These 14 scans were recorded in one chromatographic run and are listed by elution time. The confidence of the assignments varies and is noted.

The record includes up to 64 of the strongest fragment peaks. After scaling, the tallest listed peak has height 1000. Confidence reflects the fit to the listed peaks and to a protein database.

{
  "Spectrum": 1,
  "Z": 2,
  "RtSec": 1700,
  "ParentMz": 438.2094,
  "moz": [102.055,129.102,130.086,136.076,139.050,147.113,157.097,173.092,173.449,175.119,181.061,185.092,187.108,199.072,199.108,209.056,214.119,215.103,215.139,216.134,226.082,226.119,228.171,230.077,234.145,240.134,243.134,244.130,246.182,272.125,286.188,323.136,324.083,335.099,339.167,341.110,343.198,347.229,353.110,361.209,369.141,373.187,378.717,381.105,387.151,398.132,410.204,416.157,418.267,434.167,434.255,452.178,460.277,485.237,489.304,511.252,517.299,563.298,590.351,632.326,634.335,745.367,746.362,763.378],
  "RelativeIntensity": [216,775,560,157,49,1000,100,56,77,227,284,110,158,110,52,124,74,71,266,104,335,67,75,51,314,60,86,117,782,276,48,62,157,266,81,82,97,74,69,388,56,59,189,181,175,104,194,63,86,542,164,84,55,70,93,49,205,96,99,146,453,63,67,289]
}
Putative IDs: {"ENDGVDVK": "99%"}
Interpreted peaks: 102.055 [a(1)], 129.102 [y(1)-H2O], 130.086 [y(1)-NH3], 147.113 [y(1)], 226.082 [b(2)-H2O], 228.171 [y(2)-H2O], 246.182 [y(2)], 272.125 [int. DGV], 341.110 [b(3)-H2O], 343.198 [y(3)-H2O], 361.209 [y(3)], 387.151 [int. DGVD], 398.132 [b(4)-H2O], 460.277 [y(4)], 517.299 [y(5)], 632.326 [y(6)], 746.362 [y(7)]

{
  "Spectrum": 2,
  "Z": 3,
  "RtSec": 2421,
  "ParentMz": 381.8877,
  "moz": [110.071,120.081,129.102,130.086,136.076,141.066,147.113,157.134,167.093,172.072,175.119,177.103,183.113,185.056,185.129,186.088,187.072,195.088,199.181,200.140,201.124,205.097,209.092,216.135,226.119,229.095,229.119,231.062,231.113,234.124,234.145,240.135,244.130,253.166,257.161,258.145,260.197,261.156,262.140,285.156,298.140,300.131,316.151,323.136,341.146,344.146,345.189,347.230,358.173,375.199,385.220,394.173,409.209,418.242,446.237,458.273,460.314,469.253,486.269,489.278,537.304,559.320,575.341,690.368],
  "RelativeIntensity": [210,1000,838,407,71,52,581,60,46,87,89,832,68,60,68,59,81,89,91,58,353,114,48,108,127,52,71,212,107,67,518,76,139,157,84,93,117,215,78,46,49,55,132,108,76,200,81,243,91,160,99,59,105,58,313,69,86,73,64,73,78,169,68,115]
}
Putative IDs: {"IRDTNGNLLK": "90%"}
Interpreted peaks: 129.102 [y(1)-H2O], 130.086 [y(1)-NH3], 147.113 [y(1)], 253.166 [b(2)-NH3], 260.197 [y(2)], 385.220 [b(3)], 458.273 [a(4)], 486.269 [b(4)]

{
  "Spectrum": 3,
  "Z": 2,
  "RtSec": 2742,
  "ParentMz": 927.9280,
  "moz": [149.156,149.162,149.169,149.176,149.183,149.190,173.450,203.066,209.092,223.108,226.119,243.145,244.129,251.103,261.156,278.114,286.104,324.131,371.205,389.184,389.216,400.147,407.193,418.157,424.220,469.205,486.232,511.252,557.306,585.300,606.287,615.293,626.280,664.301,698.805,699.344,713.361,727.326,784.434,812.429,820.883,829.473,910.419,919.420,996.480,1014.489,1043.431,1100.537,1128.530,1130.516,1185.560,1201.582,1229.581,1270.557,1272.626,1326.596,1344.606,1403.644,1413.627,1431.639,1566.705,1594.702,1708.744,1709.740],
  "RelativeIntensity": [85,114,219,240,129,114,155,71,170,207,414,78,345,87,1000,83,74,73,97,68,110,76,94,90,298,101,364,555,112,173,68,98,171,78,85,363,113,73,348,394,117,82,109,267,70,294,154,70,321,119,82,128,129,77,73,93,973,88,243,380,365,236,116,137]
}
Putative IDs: {"VDRDVNLDSNTDSYNK": "99%"}
Interpreted peaks: 203.066 [int. DS], 223.108 [int. SY-CO], 243.145 [y(2)-H2O], 244.129 [y(2)-NH3], 251.103 [int. SY], 261.156 [y(2)], 278.114 [int. YN], 371.205 [b(3)], 407.193 [y(3)-NH3], 418.157 [int. DSNT], 424.220 [y(3)], 469.205 [b(4)-NH3], 486.232 [b(4)], 511.252 [y(4)], 557.306 [a(5)], 585.300 [b(5)], 606.287 [b(11)-H2O++], 615.293 [b(11)++], 626.280 [y(5)], 699.344 [b(6)], 727.326 [y(6)], 784.434 [a(7)], 812.429 [b(7)], 820.883 [y(14)++], 919.420 [p-NH3++], 996.480 [b(9)-H2O], 1014.489 [b(9)], 1043.431 [y(9)], 1100.537 [a(10)], 1128.530 [b(10)], 1201.582 [a(11)], 1229.581 [b(11)], 1270.557 [y(11)], 1326.596 [b(12)-H2O], 1344.606 [b(12)], 1403.644 [a(13)], 1413.627 [b(13)-H2O], 1431.639 [b(13)], 1566.705 [a(14)], 1594.702 [b(14)], 1708.744 [b(15)], 1709.740 [b(15) 13C]

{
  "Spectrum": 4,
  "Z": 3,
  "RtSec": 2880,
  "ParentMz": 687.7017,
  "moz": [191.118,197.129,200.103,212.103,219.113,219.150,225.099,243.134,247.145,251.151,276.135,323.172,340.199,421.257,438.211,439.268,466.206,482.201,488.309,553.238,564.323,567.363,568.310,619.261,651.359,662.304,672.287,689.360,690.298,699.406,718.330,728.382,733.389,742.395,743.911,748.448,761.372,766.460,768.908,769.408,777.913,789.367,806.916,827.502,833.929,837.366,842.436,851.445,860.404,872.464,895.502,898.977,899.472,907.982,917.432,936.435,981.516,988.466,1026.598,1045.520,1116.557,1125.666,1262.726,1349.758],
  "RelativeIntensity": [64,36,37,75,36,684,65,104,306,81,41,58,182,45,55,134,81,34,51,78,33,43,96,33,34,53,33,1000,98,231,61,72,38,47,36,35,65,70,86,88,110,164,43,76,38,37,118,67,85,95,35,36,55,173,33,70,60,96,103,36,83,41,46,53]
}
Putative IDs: {"VFAGAEHSHVAQKPNKVEL": "99%"}
Interpreted peaks: 200.103 [int. AGA], 219.150 [a(2)], 243.134 [y(2)-H2O], 247.145 [b(2)], 276.135 [int. FAG], 340.199 [int. KPN], 439.268 [int. PNKV], 488.309 [y(4)], 568.310 [int. PNKVE], 699.406 [y(6)], 743.911 [y(13)++], 827.502 [y(7)], 842.436 [b(16)-H2O++], 851.445 [b(16)++], 872.464 [y(16)++], 898.977 [y(17)-H2O++], 899.472 [y(17)-NH3++], 907.982 [y(17)++], 936.435 [b(9)], 981.516 [y(18)++], 1026.598 [y(9)], 1125.666 [y(10)], 1262.726 [y(11)], 1349.758 [y(12)]

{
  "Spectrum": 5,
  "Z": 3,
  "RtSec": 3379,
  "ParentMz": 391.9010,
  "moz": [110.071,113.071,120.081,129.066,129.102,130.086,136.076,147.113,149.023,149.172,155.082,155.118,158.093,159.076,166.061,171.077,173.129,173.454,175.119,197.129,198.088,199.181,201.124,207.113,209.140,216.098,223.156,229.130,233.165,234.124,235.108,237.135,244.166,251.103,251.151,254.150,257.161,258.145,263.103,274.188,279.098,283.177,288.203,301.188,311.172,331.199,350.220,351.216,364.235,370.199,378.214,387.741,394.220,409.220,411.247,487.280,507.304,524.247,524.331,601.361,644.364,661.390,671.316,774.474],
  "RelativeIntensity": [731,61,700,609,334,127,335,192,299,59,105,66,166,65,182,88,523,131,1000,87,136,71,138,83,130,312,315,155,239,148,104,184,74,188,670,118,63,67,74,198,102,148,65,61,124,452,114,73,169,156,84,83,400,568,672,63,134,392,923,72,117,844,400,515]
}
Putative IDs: {"AGASIIHLHVR": "98%"}
Interpreted peaks: 110.071 [imm(H)], 129.066 [b(2)], 158.093 [y(1)-NH3], 159.076 [int. AS], 173.129 [int. SI-CO], 175.119 [y(1)], 198.088 [int. GAS-H2O], 201.124 [int. SI], 209.140 [int. HV-CO], 216.098 [int. GAS], 223.156 [int. IH-CO], 237.135 [int. HV], 251.151 [int. IH], 257.161 [y(2)-NH3], 274.188 [y(2)], 331.199 [y(5)++], 350.220 [int. LHV], 364.235 [int. IIH], 387.741 [y(6)++], 394.220 [y(3)-NH3], 411.247 [y(3)], 487.280 [int. HLHV], 507.304 [y(4)-NH3], 524.331 [y(4)], 644.364 [y(5)-NH3], 661.390 [y(5)], 774.474 [y(6)]

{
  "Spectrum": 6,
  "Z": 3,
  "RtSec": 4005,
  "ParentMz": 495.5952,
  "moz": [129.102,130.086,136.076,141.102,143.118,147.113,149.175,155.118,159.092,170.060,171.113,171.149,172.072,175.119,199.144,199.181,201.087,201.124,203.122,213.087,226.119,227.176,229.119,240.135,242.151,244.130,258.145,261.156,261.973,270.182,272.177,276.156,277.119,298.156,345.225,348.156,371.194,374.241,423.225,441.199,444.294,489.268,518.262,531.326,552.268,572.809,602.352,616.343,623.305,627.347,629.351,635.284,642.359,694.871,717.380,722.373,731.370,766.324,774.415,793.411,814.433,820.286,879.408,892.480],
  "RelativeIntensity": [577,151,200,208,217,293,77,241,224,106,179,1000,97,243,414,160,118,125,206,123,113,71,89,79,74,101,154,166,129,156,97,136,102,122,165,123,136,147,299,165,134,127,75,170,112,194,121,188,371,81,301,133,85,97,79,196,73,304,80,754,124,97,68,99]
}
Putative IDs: {"LWKENPDLDLNK": "90%"}
Interpreted peaks: 129.102 [y(1)-H2O], 130.086 [y(1)-NH3], 147.113 [y(1)], 159.092 [imm(W)], 244.130 [y(2)-NH3], 261.156 [y(2)], 272.177 [a(2)], 374.241 [y(3)], 489.268 [y(4)], 602.352 [y(5)], 717.380 [y(6)], 814.433 [y(7)]
Apparently also in the isolation window: VVAVAEFEK, 2+, precursor 496.28. Ions: 199.144 [b(2)], 270.182 [b(3)], 276.156 [y(2)], 423.225 [y(3)], 552.268 [y(4)], 623.305 [y(5)], 722.373 [y(6)], 793.411 [y(7)], 892.480 [y(8)]

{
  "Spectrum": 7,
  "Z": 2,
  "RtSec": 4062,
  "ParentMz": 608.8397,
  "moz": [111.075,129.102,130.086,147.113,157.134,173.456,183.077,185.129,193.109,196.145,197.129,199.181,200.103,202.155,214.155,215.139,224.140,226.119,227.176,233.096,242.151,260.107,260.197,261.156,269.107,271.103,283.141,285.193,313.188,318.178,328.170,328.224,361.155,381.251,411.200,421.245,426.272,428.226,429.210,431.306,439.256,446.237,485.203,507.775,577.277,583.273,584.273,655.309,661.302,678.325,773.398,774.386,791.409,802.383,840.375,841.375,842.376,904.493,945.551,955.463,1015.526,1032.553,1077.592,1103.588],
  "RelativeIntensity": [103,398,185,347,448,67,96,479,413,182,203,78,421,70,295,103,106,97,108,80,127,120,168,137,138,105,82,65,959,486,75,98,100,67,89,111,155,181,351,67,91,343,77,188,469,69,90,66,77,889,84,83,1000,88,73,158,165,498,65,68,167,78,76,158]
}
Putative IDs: {"IAQIITMQGNK": "50%", "IAQILTMQGNK": "50%"}
Leucine and isoleucine cannot be told apart here.
Interpreted peaks for the leading candidate: 129.102 [y(1)-H2O], 130.086 [y(1)-NH3], 147.113 [y(1)], 157.134 [a(2)], 185.129 [b(2)], 197.129 [int. IT-H2O], 199.181 [int. II-CO], 200.103 [int. AQ], 214.155 [int. QI-CO], 215.139 [int. IT], 227.176 [int. II], 233.096 [int. TM], 242.151 [int. QI], 260.107 [int. MQ], 261.156 [y(2)], 285.193 [a(3)], 313.188 [b(3)], 318.178 [y(3)], 328.224 [int. IIT], 361.155 [int. TMQ], 426.272 [b(4)], 428.226 [y(4)-H2O], 429.210 [y(4)-NH3], 446.237 [y(4)], 507.775 [y(9)-H2O++], 577.277 [y(5)], 661.302 [y(6)-NH3], 678.325 [y(6)], 773.398 [y(7)-H2O], 774.386 [y(7)-NH3], 791.409 [y(7)], 904.493 [y(8)], 1015.526 [y(9)-NH3], 1032.553 [y(9)], 1103.588 [y(10)]

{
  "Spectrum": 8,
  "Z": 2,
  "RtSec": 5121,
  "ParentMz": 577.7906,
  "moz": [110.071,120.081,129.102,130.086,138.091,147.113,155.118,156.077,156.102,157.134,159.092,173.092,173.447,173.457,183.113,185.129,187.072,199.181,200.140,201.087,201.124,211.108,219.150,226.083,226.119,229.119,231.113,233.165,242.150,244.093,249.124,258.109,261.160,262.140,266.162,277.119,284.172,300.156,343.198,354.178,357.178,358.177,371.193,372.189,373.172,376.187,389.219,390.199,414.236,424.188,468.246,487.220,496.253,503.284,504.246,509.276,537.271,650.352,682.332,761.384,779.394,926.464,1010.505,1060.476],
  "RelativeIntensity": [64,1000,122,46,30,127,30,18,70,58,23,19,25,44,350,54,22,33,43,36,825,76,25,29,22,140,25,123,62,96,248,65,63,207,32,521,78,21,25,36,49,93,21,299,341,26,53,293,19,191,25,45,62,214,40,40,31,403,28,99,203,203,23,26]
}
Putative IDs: {"EVFEFIQDK": "99%"}
Interpreted peaks: 120.081 [imm(F)], 129.102 [y(1)-H2O], 130.086 [y(1)-NH3], 147.113 [y(1)], 201.124 [a(2)], 211.108 [b(2)-H2O], 229.119 [b(2)], 233.165 [int. FI-CO], 242.150 [int. IQ], 244.093 [int. QD], 249.124 [int. FE-CO], 261.160 [int. FI], 262.140 [y(2)], 277.119 [int. FE], 357.178 [int. IQD], 358.177 [b(3)-H2O], 372.189 [y(3)-H2O], 373.172 [y(3)-NH3], 376.187 [b(3)], 389.219 [int. FIQ], 390.199 [y(3)], 424.188 [int. FEF], 487.220 [b(4)-H2O], 503.284 [y(4)], 504.246 [int. FIQD], 537.271 [int. FEFI], 650.352 [y(5)], 761.384 [y(6)-H2O], 779.394 [y(6)], 926.464 [y(7)]

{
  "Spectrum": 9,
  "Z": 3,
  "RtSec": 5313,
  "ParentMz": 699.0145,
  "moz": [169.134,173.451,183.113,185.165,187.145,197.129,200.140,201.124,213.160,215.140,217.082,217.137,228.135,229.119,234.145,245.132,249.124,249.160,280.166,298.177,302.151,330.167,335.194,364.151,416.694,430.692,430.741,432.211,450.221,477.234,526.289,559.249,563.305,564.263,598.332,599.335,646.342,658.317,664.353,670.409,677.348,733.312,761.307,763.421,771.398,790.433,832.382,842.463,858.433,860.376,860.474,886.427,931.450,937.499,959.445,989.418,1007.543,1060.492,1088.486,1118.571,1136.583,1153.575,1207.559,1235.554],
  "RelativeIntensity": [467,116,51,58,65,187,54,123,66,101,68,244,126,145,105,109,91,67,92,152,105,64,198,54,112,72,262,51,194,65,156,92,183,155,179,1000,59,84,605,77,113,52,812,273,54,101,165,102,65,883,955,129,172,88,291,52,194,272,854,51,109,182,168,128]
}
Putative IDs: {"SDDRTGEVVEFPVTLDTSK": "99%"}
Interpreted peaks: 169.134 [int. PV-CO], 183.113 [int. VT-H2O], 187.145 [int. TL-CO], 197.129 [int. PV], 201.124 [int. VT], 215.140 [int. TL], 217.082 [int. DT], 229.119 [int. EV], 234.145 [y(2)], 280.166 [int. PVT-H2O], 298.177 [int. PVT], 330.167 [int. TLD], 335.194 [y(3)], 430.692 [b(8)++], 430.741 [y(8)++], 432.211 [y(4)-H2O], 450.221 [y(4)], 526.289 [int. PVTLD], 563.305 [y(5)], 646.342 [y(6)-H2O], 664.353 [y(6)], 733.312 [a(7)], 761.307 [b(7)], 763.421 [y(7)], 832.382 [a(8)], 842.463 [y(8)-H2O], 860.376 [b(8)], 860.474 [y(8)], 931.450 [b(17)++], 959.445 [b(9)], 1007.543 [y(9)], 1060.492 [a(10)], 1088.486 [b(10)], 1118.571 [y(10)-H2O], 1136.583 [y(10)], 1207.559 [a(11)], 1235.554 [b(11)]

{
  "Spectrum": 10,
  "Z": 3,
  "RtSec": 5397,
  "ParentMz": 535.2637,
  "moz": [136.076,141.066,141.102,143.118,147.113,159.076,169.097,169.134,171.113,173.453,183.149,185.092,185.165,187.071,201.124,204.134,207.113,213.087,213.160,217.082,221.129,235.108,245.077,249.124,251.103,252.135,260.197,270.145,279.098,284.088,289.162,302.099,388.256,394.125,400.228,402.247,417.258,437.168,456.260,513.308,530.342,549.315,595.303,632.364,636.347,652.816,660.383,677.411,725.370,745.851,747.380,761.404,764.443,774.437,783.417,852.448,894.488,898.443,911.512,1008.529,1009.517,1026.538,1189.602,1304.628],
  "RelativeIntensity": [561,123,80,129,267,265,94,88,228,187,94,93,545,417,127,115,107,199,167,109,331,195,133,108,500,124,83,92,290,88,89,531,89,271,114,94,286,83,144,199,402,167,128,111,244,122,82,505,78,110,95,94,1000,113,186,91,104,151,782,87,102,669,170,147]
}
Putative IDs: {"IGEDYDFSFLNRK": "99%"}
Interpreted peaks: 136.076 [imm(Y)], 143.118 [a(2)], 147.113 [y(1)], 159.076 [int. GE-CO], 171.113 [b(2)], 187.071 [int. GE], 207.113 [int. FS-CO], 217.082 [int. ED-CO], 235.108 [int. FS], 245.077 [int. ED], 251.103 [int. DY-CO], 279.098 [int. DY], 284.088 [int. GED-H2O], 302.099 [int. GED], 394.125 [int. DYD], 400.228 [y(3)-NH3], 417.258 [y(3)], 456.260 [y(7)++], 530.342 [y(4)], 595.303 [y(9)++], 652.816 [y(10)++], 660.383 [y(5)-NH3], 677.411 [y(5)], 745.851 [y(12)++], 764.443 [y(6)], 894.488 [y(7)-NH3], 911.512 [y(7)], 1008.529 [y(8)-H2O], 1009.517 [y(8)-NH3], 1026.538 [y(8)], 1189.602 [y(9)], 1304.628 [y(10)]

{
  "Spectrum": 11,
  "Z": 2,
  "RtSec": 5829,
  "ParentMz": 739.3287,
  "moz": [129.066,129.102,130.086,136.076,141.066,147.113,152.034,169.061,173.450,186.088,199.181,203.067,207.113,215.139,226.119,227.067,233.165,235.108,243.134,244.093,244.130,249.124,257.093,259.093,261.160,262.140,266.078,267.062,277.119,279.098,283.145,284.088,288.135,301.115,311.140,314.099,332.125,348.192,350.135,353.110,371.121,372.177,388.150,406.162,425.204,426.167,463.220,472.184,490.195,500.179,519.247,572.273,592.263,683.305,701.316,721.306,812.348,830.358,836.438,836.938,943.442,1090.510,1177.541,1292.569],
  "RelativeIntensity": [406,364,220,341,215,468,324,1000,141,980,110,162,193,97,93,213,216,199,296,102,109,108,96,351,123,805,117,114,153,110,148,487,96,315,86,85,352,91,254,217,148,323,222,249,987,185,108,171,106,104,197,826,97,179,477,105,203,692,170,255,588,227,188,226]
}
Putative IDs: {"GQDSFIEEFYDK": "99%"}
Interpreted peaks: 129.102 [y(1)-H2O], 130.086 [y(1)-NH3], 136.076 [imm(Y)], 147.113 [y(1)], 169.061 [b(2)-NH3], 186.088 [b(2)], 203.067 [int. DS], 207.113 [int. SF-CO], 215.139 [int. IE-CO], 233.165 [int. FI-CO], 235.108 [int. SF], 243.134 [int. IE], 244.093 [int. QD], 244.130 [y(2)-H2O], 249.124 [int. EF-CO], 259.093 [int. EE], 261.160 [int. FI], 262.140 [y(2)], 277.119 [int. EF], 279.098 [int. YD], 283.145 [int. FY-CO], 284.088 [b(3)-NH3], 301.115 [b(3)], 311.140 [int. FY], 332.125 [int. DSF-H2O], 348.192 [int. SFI], 350.135 [int. DSF], 371.121 [b(4)-NH3], 372.177 [int. IEE], 388.150 [b(4)], 406.162 [int. EEF], 425.204 [y(3)], 426.167 [int. FYD], 463.220 [y(7)-H2O++], 519.247 [int. FIEE], 572.273 [y(4)], 683.305 [y(5)-H2O], 701.316 [y(5)], 812.348 [y(6)-H2O], 830.358 [y(6)], 943.442 [y(7)], 1090.510 [y(8)], 1177.541 [y(9)], 1292.569 [y(10)]

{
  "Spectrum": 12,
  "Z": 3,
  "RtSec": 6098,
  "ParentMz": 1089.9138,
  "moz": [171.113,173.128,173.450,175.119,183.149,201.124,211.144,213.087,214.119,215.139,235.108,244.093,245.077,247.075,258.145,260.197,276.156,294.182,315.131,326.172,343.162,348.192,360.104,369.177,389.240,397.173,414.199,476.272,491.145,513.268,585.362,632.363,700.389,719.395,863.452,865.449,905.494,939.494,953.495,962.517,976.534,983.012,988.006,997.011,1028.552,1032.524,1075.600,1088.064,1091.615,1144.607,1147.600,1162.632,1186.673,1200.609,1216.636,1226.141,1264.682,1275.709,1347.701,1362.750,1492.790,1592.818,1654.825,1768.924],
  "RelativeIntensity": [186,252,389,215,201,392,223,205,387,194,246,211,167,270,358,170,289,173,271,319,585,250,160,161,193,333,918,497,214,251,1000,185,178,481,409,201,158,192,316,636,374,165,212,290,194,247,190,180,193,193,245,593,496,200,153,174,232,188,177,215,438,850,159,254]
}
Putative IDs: {"VNEAVIDGYRPILVGGDHSISLGSVSGVSLEK": "99%"}
Interpreted peaks: 171.113 [int. AV], 173.128 [int. SI-CO], 183.149 [int. PI-CO], 201.124 [int. SI], 211.144 [int. PI], 214.119 [b(2)], 244.093 [int. NE], 258.145 [y(2)-H2O], 276.156 [y(2)], 315.131 [int. NEA], 343.162 [b(3)], 389.240 [y(3)], 397.173 [b(4)-NH3], 414.199 [b(4)], 476.272 [y(4)], 513.268 [b(5)], 632.363 [y(6)], 719.395 [y(7)], 905.494 [y(9)], 953.495 [b(18)++], 962.517 [y(10)], 988.006 [b(19)-H2O++], 997.011 [b(19)++], 1075.600 [y(11)], 1088.064 [b(21)-H2O++], 1162.632 [y(12)], 1216.636 [b(24)-H2O++], 1275.709 [y(13)], 1362.750 [y(14)], 1654.825 [y(17)-NH3], 1768.924 [b(17)]

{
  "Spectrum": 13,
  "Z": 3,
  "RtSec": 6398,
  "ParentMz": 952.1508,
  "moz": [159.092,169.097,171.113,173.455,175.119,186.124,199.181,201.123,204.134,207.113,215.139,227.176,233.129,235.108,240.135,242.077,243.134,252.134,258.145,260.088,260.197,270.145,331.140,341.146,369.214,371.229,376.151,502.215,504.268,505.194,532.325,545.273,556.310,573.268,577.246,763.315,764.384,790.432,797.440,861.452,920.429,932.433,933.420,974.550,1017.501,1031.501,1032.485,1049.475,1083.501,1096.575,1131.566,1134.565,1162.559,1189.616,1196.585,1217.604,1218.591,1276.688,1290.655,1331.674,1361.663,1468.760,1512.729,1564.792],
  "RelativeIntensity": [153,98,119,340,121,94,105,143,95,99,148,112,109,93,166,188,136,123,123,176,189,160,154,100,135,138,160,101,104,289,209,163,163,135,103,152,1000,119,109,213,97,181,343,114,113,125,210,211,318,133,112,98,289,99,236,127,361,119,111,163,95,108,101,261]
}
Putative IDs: {"KQALDFGC(cam)EIKPATVLGFDPYDEIK": "90%"}
Interpreted peaks: 240.135 [b(2)-NH3], 260.197 [y(2)], 270.145 [b(5)-NH3++], 369.214 [int. PATV], 371.229 [y(3)-H2O], 376.151 [int. DPY], 504.268 [y(4)], 505.194 [int. PYDE], 556.310 [b(5)], 573.268 [b(10)-NH3++], 764.384 [y(6)], 920.429 [b(8)], 1049.475 [b(9)], 1083.501 [y(9)], 1134.565 [a(10)], 1162.559 [b(10)], 1196.585 [y(10)], 1290.655 [b(11)], 1564.792 [y(14)]

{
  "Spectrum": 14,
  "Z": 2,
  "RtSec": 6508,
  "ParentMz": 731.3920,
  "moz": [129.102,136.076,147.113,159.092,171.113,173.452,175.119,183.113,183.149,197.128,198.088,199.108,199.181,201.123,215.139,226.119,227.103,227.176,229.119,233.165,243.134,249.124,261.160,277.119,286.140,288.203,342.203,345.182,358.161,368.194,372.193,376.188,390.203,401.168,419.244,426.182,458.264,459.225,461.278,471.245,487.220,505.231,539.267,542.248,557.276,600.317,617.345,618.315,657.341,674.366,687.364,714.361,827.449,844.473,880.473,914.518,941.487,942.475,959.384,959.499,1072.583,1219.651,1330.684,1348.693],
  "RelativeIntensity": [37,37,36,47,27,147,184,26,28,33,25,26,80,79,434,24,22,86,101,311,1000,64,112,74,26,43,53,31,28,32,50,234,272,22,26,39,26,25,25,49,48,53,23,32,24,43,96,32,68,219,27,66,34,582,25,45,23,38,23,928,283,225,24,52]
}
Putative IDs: {"IEFIDIGGPTMLR": "99%"}
Interpreted peaks: 171.113 [int. IG], 175.119 [y(1)], 199.108 [int. PT], 201.123 [int. ID-CO], 215.139 [a(2)], 229.119 [int. ID], 233.165 [int. FI-CO], 243.134 [b(2)], 249.124 [int. EF-CO], 261.160 [int. FI], 277.119 [int. EF], 286.140 [int. DIG], 288.203 [y(2)], 342.203 [int. IDI], 372.193 [b(3)-H2O], 376.188 [int. FID], 390.203 [b(3)], 419.244 [y(3)], 471.245 [y(9)-H2O++], 505.231 [int. EFID], 600.317 [y(5)-NH3], 617.345 [y(5)], 618.315 [b(5)], 657.341 [y(6)-NH3], 674.366 [y(6)], 714.361 [y(7)-NH3], 827.449 [y(8)-NH3], 844.473 [y(8)], 941.487 [y(9)-H2O], 959.499 [y(9)], 1072.583 [y(10)], 1219.651 [y(11)], 1330.684 [y(12)-H2O], 1348.693 [y(12)]

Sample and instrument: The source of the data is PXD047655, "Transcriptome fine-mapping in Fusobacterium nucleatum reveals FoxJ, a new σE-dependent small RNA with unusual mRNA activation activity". Source species: Fusobacterium nucleatum subsp. nucleatum ATCC 23726. Sample conditions: strain: ATCC 23726; material: cells; genome: NZ_CP028109.1. Proteolysis was carried out with trypsin. MS instrument: Orbitrap Fusion | fragmentation: HCD.